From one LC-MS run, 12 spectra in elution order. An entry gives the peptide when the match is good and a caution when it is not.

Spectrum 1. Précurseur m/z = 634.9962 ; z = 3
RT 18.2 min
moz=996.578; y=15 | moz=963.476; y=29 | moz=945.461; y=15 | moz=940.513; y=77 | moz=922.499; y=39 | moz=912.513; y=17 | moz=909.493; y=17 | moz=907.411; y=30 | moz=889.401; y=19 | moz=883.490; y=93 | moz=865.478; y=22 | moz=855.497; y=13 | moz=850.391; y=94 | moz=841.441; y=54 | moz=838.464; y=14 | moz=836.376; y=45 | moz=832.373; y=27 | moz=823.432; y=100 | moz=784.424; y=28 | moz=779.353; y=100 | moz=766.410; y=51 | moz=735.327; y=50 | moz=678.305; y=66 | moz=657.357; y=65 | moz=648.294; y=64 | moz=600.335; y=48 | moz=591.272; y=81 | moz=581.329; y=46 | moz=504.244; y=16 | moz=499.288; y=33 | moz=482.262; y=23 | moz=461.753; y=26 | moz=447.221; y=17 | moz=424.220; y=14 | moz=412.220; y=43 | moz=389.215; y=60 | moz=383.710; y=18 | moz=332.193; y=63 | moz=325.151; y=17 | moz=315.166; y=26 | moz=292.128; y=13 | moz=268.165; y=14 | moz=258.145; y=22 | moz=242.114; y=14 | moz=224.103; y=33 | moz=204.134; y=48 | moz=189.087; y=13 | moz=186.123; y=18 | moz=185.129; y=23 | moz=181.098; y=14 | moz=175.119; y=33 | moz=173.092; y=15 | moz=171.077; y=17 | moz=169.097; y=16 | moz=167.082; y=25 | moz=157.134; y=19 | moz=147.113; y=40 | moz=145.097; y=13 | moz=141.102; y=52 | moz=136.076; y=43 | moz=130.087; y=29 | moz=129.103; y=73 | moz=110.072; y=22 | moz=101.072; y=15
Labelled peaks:
101.072,Q immonium
129.103,y1-H2O
130.087,y1-NH3
145.097,int(AT-CO)
147.113,y1
157.134,int(AI-CO)
171.077,int(TS-H2O)
173.092,int(AT)
185.129,int(AI)
186.123,b1
189.087,int(TS)
224.103,int(GPS-H2O)
242.114,int(GPS)
258.145,y2-NH3
315.166,b2
332.193,y3
412.220,b8-H2O^2
447.221,y4
461.753,b9-H2O^2
482.262,b4-NH3
499.288,b4
591.272,y6
600.335,b5
657.357,b6
678.305,y7
779.353,y8
823.432,b8-H2O
832.373,y9-H2O
841.441,b8
850.391,y9
912.513,a9
922.499,b9-H2O
940.513,b9
945.461,y10-H2O
963.476,y10
Peptide: (+57.02)-KEAITGPSVIATSGSDGQK
Confidence in the match: 90%
Could also be: none
PTMs: carbamidomethylation on the N-terminus
Theoretical neutral mass: 1901.9694 Da
Precursor error: -1.4 ppm
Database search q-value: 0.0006
Precursor neutral mass: 1901.967 Da

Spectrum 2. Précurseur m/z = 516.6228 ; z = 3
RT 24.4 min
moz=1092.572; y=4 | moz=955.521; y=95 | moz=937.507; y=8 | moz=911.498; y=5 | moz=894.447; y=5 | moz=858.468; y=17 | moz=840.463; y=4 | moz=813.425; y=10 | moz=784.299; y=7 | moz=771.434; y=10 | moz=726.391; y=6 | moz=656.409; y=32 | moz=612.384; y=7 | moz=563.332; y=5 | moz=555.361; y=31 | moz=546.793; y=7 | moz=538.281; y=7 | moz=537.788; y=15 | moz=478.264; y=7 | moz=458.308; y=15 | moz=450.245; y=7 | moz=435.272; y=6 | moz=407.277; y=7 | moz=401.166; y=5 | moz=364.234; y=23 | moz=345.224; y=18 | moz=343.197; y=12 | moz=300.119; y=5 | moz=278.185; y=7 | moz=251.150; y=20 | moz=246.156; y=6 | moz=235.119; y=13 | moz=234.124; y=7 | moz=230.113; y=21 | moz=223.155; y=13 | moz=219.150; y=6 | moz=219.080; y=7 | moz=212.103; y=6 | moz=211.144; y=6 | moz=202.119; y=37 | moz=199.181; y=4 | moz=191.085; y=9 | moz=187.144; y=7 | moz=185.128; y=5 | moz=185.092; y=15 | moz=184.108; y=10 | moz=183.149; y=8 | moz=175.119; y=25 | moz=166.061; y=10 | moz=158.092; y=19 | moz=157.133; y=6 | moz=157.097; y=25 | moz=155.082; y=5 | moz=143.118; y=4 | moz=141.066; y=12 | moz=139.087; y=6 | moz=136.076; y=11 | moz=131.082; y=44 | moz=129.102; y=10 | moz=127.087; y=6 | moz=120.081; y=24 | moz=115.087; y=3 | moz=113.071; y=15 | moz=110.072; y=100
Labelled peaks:
110.072,H immonium
131.082,a1
157.097,int(PS-CO)
157.133,int(AI-CO)
158.092,y1-NH3
175.119,y1
183.149,int(PL-CO)
185.092,int(PS)
185.128,int(AI)
202.119,a2
211.144,int(PL)
212.103,b2-H2O
223.155,int(LH-CO)
230.113,b2
235.119,int(HP)
246.156,y2
251.150,int(LH)
278.185,y5^2
300.119,int(PSD)
343.197,b3
345.224,y3
364.234,int(ILH)
401.166,int(PSDT)
435.272,int(AILH)
458.308,y4
478.264,y9^2
537.788,y10-H2O^2
538.281,y10-NH3^2
546.793,y10^2
555.361,y5
656.409,y6
771.434,y7
840.463,y8-H2O
858.468,y8
937.507,y9-H2O
955.521,y9
1092.572,y10
Peptide: (+57.02)-TAILHPSDTPLVAR
Confidence in the match: 75%
Could also be: none
Precursor neutral mass: 1546.847 Da

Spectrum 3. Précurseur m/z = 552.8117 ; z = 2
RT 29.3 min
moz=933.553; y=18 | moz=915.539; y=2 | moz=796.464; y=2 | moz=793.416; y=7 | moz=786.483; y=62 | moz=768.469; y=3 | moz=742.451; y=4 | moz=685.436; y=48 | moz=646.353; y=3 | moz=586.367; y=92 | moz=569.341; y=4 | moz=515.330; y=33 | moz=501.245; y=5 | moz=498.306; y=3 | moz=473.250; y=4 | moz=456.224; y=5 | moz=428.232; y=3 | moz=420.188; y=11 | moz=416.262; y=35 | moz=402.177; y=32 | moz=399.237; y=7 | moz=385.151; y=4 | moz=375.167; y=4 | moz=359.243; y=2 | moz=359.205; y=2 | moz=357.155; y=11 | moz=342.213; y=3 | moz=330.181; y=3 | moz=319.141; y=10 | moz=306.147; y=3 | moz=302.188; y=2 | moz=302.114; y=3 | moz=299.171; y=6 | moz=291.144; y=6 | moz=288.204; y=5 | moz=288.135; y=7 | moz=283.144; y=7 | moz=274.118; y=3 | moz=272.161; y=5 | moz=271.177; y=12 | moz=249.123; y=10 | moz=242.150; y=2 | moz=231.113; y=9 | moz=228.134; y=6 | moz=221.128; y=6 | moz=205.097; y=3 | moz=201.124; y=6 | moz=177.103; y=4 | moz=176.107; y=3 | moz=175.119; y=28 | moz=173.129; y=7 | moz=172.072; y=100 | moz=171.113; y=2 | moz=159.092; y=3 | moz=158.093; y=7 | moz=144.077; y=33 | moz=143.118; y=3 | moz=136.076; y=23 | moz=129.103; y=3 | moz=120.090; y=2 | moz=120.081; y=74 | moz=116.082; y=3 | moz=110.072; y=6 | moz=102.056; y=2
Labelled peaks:
120.081,F immonium
143.118,int(VA-CO)
144.077,a2
158.093,y1-NH3
171.113,int(VA)
172.072,b2
173.129,int(TV-CO)
175.119,y1
177.103,int(GF-CO)
201.124,int(TV)
205.097,int(GF)
221.128,int(FT-CO)
228.134,int(AVG)
231.113,int(FT-H2O)
242.150,int(GAL)
249.123,int(FT)
271.177,y2-NH3
272.161,int(TVA)
288.135,int(GFT-H2O)
288.204,y2
291.144,a3
299.171,int(AVGA)
306.147,int(GFT)
319.141,b3
342.213,y3-NH3
359.243,y3
399.237,y4-NH3
402.177,b4-H2O
416.262,y4
420.188,b4
498.306,y5-NH3
501.245,b5-H2O
515.330,y5
569.341,y6-NH3
586.367,y6
685.436,y7
768.469,y8-H2O
786.483,y8
915.539,y9-H2O
933.553,y9
Peptide: (+57.02)-GGFTVAVGALR
Confidence in the match: 70%
Could also be: none
Precursor neutral mass: 1103.609 Da

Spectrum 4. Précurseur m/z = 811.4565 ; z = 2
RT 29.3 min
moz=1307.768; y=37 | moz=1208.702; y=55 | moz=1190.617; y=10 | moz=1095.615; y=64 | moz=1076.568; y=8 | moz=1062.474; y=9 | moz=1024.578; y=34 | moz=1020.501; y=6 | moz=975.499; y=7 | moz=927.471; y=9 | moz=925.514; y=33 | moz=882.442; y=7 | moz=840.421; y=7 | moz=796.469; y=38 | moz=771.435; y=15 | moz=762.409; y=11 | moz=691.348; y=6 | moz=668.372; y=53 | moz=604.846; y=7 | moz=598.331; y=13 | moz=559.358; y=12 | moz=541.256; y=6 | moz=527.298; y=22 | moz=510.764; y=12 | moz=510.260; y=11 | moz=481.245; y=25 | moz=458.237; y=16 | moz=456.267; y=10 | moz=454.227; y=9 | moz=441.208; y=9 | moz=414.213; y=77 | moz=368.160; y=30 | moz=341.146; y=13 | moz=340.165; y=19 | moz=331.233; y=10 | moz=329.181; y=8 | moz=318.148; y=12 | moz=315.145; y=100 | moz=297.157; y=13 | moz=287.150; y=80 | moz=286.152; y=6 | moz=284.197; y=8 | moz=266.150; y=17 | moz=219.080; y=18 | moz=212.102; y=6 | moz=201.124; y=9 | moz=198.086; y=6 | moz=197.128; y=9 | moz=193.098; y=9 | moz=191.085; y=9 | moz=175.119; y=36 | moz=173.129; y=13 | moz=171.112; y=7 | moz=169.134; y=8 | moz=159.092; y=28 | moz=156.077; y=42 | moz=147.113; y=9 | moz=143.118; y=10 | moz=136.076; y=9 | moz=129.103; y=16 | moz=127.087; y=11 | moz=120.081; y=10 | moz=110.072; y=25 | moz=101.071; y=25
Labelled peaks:
101.071,a1
143.118,int(AV-CO)
159.092,W immonium
171.112,int(AV)
175.119,y1
284.197,int(VIA)
286.152,y2-H2O
287.150,a2
315.145,b2
414.213,b3
441.208,y4-NH3
458.237,y4
527.298,b4
598.331,b5
668.372,y6
796.469,y7
925.514,y8
1024.578,y9
1095.615,y10
1208.702,y11
1307.768,y12
Peptide: (+57.02)-AWVIAVEKPLPGER
Confidence in the match: 70%
Could also be: none
Precursor neutral mass: 1620.898 Da

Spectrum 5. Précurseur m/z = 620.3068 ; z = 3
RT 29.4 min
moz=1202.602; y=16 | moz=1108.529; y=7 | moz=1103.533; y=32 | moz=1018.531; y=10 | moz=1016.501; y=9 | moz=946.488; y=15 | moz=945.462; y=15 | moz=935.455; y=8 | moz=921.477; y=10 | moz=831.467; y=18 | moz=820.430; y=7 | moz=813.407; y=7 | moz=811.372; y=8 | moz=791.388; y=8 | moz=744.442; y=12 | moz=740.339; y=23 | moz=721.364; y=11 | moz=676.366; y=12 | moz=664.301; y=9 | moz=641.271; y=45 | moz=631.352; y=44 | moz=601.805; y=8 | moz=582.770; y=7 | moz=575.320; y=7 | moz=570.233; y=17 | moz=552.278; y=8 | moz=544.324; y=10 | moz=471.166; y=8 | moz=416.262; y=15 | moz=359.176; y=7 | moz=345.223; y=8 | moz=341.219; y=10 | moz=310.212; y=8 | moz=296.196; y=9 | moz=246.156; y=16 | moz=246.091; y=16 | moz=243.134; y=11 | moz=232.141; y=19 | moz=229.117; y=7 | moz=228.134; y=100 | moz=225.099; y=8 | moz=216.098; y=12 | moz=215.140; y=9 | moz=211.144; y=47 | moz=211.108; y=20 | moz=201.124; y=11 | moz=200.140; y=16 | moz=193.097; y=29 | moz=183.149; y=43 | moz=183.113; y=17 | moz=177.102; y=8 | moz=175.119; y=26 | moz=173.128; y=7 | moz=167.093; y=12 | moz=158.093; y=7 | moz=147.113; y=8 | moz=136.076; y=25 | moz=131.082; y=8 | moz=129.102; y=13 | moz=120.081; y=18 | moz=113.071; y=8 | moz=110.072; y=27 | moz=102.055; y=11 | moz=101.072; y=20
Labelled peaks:
101.072,Q immonium
110.072,H immonium
158.093,y1-NH3
175.119,y1
225.099,b2
232.141,y2
341.219,int(VAVA)
345.223,y3
416.262,y4
471.166,b4
544.324,y5
570.233,b5
631.352,y6
641.271,b6
740.339,b7
744.442,y7
811.372,b8
831.467,y8
946.488,y9
Peptide: HSMDVAVATDSLSQAIGR isolated at M+1
Confidence in the match: 99%
Could also be: none
PTMs: none
Theoretical neutral mass: 1856.9051 Da
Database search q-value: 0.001
Precursor neutral mass: 1857.899 Da (M+1 peak)

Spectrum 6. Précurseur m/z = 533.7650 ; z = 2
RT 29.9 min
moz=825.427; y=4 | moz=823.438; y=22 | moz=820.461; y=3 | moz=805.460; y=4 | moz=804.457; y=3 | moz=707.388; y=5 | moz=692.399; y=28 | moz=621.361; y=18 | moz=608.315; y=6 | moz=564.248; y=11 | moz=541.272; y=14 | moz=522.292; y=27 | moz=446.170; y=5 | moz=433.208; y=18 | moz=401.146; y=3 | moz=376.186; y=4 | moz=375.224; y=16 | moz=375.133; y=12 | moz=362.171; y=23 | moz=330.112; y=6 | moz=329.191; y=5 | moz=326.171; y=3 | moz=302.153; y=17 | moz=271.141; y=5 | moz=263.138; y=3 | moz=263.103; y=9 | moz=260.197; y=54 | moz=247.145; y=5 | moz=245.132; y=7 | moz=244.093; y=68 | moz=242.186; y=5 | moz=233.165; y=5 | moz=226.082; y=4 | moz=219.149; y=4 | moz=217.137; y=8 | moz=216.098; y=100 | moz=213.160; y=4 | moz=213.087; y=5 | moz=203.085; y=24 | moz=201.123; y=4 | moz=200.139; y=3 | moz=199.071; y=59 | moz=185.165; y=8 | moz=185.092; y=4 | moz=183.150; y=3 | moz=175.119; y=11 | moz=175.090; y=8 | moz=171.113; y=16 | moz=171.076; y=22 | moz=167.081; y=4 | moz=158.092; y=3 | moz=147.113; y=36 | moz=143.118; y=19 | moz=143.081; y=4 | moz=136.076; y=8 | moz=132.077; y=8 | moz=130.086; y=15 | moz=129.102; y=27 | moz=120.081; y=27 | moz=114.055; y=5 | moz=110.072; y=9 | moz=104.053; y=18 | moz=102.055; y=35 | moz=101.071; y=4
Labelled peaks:
102.055,E immonium
104.053,M immonium
120.081,F immonium
129.102,y1-H2O
130.086,y1-NH3
143.118,int(AV-CO)
147.113,y1
171.113,int(AV)
175.090,int(MA-CO)
203.085,int(MA)
216.098,a2
219.149,int(VF-CO)
226.082,b2-H2O
242.186,y2-H2O
244.093,b2
247.145,int(VF)
260.197,y2
263.103,int(FD)
302.153,int(MAV)
362.171,int(VFD)
375.133,b3
375.224,y3
376.186,int(FDI)
433.208,int(AVFD)
446.170,b4
522.292,y4
621.361,y5
692.399,y6
823.438,y7
Peptide: (+57.02)-GEMAVFDIK
Confidence in the match: 70%
Could also be: none
Precursor neutral mass: 1065.515 Da

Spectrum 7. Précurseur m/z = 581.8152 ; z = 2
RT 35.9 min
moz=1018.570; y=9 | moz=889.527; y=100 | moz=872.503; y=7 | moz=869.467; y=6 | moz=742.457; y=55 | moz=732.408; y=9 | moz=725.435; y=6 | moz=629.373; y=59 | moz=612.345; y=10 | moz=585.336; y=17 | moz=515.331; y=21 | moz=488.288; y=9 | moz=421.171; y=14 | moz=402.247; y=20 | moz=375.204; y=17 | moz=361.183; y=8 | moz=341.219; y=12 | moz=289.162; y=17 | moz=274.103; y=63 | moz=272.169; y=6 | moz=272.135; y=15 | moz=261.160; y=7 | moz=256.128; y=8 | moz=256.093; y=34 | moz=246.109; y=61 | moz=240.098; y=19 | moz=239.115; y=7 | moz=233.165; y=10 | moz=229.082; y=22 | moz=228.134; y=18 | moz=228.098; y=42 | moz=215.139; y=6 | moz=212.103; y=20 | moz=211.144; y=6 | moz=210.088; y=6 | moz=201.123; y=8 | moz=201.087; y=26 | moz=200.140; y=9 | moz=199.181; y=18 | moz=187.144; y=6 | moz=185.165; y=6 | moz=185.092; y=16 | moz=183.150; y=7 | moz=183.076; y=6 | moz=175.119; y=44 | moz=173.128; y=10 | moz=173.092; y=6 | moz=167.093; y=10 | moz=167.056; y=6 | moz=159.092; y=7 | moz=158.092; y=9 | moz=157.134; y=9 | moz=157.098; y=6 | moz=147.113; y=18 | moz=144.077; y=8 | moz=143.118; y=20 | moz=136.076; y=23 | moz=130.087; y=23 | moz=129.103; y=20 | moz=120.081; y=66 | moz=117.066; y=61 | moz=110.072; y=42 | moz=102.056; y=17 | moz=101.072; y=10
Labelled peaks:
102.056,E immonium
117.066,a1
120.081,F immonium
158.092,y1-NH3
175.119,y1
200.140,int(LN-CO)
228.134,int(LN)
233.165,int(FL-CO)
246.109,a2
256.093,b2-H2O
261.160,int(FL)
272.135,y2-NH3
274.103,b2
289.162,y2
341.219,int(LNL)
375.204,int(FLN)
402.247,y3
421.171,b3
488.288,int(FLNL)
515.331,y4
612.345,y5-NH3
629.373,y5
725.435,y6-NH3
742.457,y6
872.503,y7-NH3
889.527,y7
1018.570,y8
Peptide: (+57.02)-SEFLNLINR
Confidence in the match: 85%
Could also be: none
PTMs: carbamidomethylation on the N-terminus
Theoretical neutral mass: 1161.6142 Da
Precursor error: +1.4 ppm
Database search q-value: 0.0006
Precursor neutral mass: 1161.616 Da

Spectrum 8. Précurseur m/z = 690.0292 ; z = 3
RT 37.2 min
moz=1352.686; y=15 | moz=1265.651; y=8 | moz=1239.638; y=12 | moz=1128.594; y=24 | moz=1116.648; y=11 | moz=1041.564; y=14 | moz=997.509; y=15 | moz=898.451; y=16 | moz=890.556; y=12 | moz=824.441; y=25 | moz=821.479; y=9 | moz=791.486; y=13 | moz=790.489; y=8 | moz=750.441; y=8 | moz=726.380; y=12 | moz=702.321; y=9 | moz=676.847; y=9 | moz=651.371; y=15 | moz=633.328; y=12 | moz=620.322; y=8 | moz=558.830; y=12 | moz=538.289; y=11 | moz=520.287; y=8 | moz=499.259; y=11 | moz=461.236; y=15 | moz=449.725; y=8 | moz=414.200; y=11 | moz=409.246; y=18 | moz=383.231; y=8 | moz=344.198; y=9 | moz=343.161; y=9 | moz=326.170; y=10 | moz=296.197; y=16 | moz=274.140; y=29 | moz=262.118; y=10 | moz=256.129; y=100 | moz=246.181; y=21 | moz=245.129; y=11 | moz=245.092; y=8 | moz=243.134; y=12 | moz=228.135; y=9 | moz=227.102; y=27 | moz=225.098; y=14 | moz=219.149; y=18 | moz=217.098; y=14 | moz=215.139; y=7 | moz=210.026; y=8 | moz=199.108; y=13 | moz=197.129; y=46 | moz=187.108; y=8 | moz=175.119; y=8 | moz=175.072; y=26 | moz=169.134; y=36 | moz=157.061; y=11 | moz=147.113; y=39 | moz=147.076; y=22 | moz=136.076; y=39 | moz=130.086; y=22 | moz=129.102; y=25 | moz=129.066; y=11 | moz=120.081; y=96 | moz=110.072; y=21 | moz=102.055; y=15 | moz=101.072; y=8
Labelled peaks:
102.055,E immonium
110.072,H immonium
120.081,F immonium
129.102,y1-H2O
130.086,y1-NH3
136.076,Y immonium
147.076,a2
147.113,y1
157.061,b2-H2O
169.134,int(PV-CO)
175.072,b2
187.108,int(SV)
197.129,int(PV)
215.139,int(LE-CO)
225.098,int(SH)
243.134,int(LE)
245.129,int(FP)
246.181,y2
256.129,b3-H2O
274.140,b3
296.197,int(PVV)
344.198,int(VFP)
383.231,int(PVVS)
409.246,y3
520.287,int(PVVSH)
538.289,y4
633.328,y11^2
651.371,y5
676.847,y12^2
726.380,y13^2
750.441,y6
821.479,y7
824.441,y15^2
1041.564,y9
1128.594,y10
1265.651,y11
1352.686,y12
Peptide: SSVFPVVSHSGYAVLEYVK
Confidence in the match: 99%
Could also be: none
PTMs: none
Theoretical neutral mass: 2067.0677 Da
Precursor error: -0.9 ppm
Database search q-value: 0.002
Precursor neutral mass: 2067.066 Da

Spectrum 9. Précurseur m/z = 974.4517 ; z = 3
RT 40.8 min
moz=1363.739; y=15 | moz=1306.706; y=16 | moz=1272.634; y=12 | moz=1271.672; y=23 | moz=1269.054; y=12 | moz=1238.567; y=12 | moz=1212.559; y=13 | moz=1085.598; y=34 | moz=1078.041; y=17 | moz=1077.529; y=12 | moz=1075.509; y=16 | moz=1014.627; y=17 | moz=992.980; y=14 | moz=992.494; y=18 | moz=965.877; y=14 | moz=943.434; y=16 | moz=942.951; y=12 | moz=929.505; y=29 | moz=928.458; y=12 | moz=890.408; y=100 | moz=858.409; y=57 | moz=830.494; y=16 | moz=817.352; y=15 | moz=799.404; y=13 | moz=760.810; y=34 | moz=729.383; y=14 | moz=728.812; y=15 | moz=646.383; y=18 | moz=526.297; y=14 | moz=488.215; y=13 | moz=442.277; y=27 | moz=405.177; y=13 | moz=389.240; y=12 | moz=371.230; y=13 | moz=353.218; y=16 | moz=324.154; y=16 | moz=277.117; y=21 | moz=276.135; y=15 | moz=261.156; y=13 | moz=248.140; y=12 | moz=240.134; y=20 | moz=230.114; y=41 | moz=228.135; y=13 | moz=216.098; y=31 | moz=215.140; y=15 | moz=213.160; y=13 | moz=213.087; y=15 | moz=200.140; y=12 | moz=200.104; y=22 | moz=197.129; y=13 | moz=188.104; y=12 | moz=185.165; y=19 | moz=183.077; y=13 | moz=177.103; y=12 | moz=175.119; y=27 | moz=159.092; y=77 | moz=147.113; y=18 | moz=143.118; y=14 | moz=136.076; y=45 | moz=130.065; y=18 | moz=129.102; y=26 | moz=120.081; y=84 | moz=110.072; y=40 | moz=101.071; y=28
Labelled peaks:
101.071,a2
110.072,H immonium
120.081,F immonium
129.102,y1-H2O
136.076,Y immonium
147.113,y1
248.140,a3
276.135,b3
324.154,int(PPE)
371.230,y3-H2O
389.240,y3
405.177,b4
488.215,b5-H2O
526.297,y4
799.404,y6
858.409,y14-CH4SO^2
890.408,y14^2
928.458,y7
Peptide: AGFETLTEAGYPPEM(+15.99)AYFEC(+57.02)LHELK isolated at M+2
Confidence in the match: 90%
Could also be: none
PTMs: oxidation on M15 and carbamidomethylation on C20
Theoretical neutral mass: 2918.3143 Da
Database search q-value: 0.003
Precursor neutral mass: 2920.333 Da (M+2 peak)

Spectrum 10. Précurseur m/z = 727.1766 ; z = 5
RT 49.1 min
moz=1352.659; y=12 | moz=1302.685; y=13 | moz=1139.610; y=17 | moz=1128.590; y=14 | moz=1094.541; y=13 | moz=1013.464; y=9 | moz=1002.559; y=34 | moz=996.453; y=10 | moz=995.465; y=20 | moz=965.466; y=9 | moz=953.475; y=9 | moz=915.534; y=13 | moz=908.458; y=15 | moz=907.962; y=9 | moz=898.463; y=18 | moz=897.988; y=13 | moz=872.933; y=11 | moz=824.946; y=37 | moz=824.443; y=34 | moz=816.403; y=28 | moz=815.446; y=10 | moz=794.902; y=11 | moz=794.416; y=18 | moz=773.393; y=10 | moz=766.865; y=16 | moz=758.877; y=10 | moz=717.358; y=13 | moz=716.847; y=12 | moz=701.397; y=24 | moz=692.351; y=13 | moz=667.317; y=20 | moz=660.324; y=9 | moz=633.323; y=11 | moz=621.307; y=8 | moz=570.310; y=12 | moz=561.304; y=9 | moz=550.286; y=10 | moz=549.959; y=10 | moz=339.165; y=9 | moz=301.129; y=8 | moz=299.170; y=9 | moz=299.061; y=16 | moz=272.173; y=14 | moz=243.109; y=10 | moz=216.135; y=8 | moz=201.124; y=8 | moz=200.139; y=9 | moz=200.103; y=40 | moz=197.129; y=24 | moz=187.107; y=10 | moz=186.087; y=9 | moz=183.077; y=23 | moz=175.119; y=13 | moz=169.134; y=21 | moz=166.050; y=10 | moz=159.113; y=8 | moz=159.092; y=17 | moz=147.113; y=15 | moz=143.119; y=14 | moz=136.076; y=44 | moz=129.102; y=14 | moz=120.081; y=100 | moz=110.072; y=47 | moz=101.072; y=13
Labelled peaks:
101.072,Q immonium
110.072,H immonium
120.081,F immonium
136.076,Y immonium
175.119,y1
183.077,b2-NH3
186.087,int(AN)
200.103,b2
201.124,int(IS)
272.173,y2
299.170,y5-NH3^2
301.129,int(YH)
561.304,y10-H2O^2
570.310,y10^2
701.397,y6
758.877,y13^2
766.865,b14^2
794.416,y14^2
816.403,b15^2
872.933,b16^2
907.962,y16^2
908.458,b17^2
915.534,y8
965.466,b18^2
1002.559,y9
1139.610,y10
1302.685,y11
Peptide: AQAQAEHFGVLHENVLANLADVYHSTISTLQPR isolated at M+2
Confidence in the match: 90%
Could also be: none
PTMs: none
Theoretical neutral mass: 3628.8386 Da
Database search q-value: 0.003
Precursor neutral mass: 3630.847 Da (M+2 peak)

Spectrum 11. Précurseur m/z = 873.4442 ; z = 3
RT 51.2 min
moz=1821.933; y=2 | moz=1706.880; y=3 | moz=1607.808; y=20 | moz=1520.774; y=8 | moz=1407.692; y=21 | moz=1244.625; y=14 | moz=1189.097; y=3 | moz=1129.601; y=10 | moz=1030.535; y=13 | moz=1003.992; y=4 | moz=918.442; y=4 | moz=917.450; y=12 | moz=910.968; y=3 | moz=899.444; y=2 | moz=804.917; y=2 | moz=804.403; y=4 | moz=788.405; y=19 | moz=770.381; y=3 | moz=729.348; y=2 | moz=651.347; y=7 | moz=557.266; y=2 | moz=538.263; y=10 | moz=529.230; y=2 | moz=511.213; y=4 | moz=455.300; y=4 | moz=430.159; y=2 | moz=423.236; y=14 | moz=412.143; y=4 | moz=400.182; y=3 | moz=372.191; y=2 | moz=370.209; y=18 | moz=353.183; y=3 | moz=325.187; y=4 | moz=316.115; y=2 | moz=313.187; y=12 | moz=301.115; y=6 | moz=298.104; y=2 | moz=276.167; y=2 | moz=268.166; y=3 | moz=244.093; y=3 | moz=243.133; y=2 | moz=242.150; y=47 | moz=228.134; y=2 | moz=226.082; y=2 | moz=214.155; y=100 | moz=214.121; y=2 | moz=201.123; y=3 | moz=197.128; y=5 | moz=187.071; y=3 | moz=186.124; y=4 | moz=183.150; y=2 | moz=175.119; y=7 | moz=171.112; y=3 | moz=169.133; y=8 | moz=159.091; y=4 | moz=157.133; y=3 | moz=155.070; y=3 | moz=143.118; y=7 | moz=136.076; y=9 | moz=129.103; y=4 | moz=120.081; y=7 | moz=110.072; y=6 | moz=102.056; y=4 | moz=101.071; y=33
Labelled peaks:
101.071,a1
102.056,E immonium
110.072,H immonium
120.081,F immonium
136.076,Y immonium
143.118,int(GI-CO)
171.112,int(GI)
175.119,y1
186.124,int(NV-CO)
187.071,int(EG)
201.123,int(SL)
214.121,int(NV)
214.155,a2
226.082,int(EN-H2O)
242.150,b2
243.133,int(IE)
244.093,int(EN)
276.167,y2
298.104,int(EGE-H2O)
301.115,int(GEN)
313.187,b3
316.115,int(EGE)
370.209,b4
400.182,int(GENV)
423.236,y3
430.159,int(EGEN)
538.263,y4
651.347,y5
788.405,y6
804.403,y13^2
899.444,y7-H2O
910.968,y15^2
917.450,y7
1003.992,y17^2
1030.535,y8
1129.601,y9
1189.097,y21^2
1244.625,y10
1407.692,y11
1520.774,y12
1607.808,y13
1706.880,y14
Peptide: (+57.02)-ALAGIEGENVSLYDVLEHIDFTR
Confidence in the match: 70%
Could also be: none
Precursor neutral mass: 2617.311 Da

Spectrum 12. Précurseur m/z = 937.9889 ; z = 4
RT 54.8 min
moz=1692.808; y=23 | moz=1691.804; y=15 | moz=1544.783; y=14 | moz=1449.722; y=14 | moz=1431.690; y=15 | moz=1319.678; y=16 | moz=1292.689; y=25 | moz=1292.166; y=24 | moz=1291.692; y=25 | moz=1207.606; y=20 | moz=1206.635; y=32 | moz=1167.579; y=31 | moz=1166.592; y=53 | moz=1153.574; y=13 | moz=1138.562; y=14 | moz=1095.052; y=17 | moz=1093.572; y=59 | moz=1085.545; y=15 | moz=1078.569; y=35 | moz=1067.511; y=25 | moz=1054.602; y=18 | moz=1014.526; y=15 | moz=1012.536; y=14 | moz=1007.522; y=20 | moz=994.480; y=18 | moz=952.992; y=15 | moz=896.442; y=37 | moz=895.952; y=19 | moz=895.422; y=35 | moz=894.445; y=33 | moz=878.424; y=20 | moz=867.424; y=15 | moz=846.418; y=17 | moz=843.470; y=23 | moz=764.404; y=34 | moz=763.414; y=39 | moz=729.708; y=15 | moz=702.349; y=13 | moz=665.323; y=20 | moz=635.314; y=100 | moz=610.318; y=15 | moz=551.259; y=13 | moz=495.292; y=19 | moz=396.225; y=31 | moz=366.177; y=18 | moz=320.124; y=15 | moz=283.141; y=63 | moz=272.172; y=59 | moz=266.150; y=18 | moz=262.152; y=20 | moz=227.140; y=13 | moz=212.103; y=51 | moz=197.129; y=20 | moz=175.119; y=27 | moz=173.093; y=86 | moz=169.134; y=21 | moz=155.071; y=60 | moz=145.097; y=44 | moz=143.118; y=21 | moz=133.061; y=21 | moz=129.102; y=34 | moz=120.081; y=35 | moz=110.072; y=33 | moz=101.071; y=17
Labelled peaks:
101.071,Q immonium
110.072,H immonium
145.097,a2
173.093,b2
175.119,y1
283.141,int(PNA)
366.177,int(VEH)
396.225,int(IPNA)
495.292,int(PNALV)
610.318,int(PNALVD)
635.314,y5
702.349,b7
763.414,y6
846.418,y14^2
894.445,y7
895.952,y15^2
1007.522,y8
1067.511,b10
1078.569,y9
1093.572,y19^2
1166.592,b11
1206.635,y10
1291.692,y23^2
1449.722,b14
Peptide: TAVMDALVEHVPVSIPNALVDQEIQALMKPYAER isolated at M+1
Confidence in the match: 65%
Could also be: TAVMDALVEHVPVSIPNALVDQ(+0.98)EIQALMKPYAER (5%); TAVMDALVEHVPVSIPN(+0.98)ALVDQEIQALMKPYAER (5%); TAVMDALVEHVPVSIPNALVDQEIQ(+0.98)ALMKPYAER (5%)
Precursor neutral mass: 3747.926 Da (M+1 peak)

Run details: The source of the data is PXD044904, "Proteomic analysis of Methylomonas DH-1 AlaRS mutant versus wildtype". Biological source: Methylomonas sp. Conditions of this sample: strain: DH-1; material: cells; medium: nitrate mineral salts medium with 20% methane. Proteins were proteolysed with trypsin. Spectra were acquired by HCD fragmentation; the instrument was Q Exactive Plus.